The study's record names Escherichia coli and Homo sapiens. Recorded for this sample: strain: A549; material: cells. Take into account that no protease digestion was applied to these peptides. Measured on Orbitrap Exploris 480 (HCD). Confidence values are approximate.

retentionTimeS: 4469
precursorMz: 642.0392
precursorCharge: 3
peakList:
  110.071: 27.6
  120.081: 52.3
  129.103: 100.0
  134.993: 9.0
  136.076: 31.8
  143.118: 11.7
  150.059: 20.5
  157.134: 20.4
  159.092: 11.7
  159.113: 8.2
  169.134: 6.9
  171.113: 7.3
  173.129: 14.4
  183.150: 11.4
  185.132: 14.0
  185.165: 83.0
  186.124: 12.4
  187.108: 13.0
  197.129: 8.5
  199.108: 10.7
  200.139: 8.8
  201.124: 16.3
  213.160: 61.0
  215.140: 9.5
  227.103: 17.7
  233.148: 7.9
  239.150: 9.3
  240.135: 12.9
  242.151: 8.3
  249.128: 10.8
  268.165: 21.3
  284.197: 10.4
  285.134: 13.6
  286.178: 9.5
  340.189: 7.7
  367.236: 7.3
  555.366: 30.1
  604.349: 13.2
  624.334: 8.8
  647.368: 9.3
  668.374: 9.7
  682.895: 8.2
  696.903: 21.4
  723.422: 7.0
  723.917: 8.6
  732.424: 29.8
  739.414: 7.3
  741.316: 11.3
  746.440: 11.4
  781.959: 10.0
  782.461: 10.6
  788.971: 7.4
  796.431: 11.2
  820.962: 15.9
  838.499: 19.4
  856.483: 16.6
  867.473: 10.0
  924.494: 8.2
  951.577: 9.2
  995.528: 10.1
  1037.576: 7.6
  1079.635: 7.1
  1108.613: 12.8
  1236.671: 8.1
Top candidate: VLAPTRELAQQIQKVVM
Estimated probability: 99%
Could also be: none found
Theoretical neutral mass: 1923.0976 Da
Mass error: -0.9 ppm
Intensity explained: 26%
Backbone bonds with an ion: 7 of 16
Protein match: Eukaryotic initiation factor 4A-I (EIF4A1, P60842)
Protein positions: 105-121
Order not shown by the fragments: V1-L2, P4-Q10, Q11-I12, Q13-K14
Peak identities: y1 150.059; a2 185.165; b2 213.160; y2 249.128; b3 284.197; y5 604.349; int(PTRELA) 668.374; b14²⁺ 788.971; y14²⁺ 820.962; b15²⁺ 838.499; y15²⁺ 856.483; b10 1079.635